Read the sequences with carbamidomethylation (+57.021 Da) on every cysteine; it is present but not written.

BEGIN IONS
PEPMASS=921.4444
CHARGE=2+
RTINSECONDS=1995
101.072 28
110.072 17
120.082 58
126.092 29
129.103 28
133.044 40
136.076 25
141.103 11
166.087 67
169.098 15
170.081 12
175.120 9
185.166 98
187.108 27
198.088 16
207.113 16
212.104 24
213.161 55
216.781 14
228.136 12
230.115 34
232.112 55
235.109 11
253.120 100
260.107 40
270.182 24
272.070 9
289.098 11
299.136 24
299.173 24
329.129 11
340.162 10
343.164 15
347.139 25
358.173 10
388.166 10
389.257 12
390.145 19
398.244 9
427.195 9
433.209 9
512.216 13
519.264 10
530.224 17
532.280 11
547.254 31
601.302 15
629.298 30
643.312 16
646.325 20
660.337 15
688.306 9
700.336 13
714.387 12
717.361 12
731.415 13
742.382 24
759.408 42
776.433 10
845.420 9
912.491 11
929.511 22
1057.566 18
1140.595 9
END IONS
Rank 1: VIGFDNIK[+86.0004]QTQCVSF, probability 90%
PTMs: malonylation on K8 | Molecular formula: C81H124N20O27S | Calculated monoisotopic mass: 1840.8666 Da | Error: +4.2 ppm | Matched intensity: 51% | Bond coverage: 8 of 14 | Observed mass: 1840.874 Da
Identified fragments: {"immonium Q": 101.072, "immonium F": 120.082, "immonium C(cam)": 133.044, "y1+": 166.087, "a2+": 185.166, "b2+": 213.161, "y2-H2O+": 235.109, "y2+": 253.120, "b3+": 270.182, "int CVS-H2O": 329.129, "int QTQ-H2O": 340.162, "int DNI": 343.164, "int CVS": 347.139, "int QTQ": 358.173, "int QCV": 388.166, "int TQC": 390.145, "int IGFD": 433.209, "y4+": 512.216, "b5+": 532.280, "b6-NH3+": 629.298, "b6+": 646.325, "a7+": 731.415, "b7-NH3+": 742.382, "b7+": 759.408}

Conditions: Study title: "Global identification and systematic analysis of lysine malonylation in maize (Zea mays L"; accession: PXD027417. Source species: Zea mays. Proteins were digested with trypsin. How were the spectra acquired? On Q Exactive Plus, using HCD.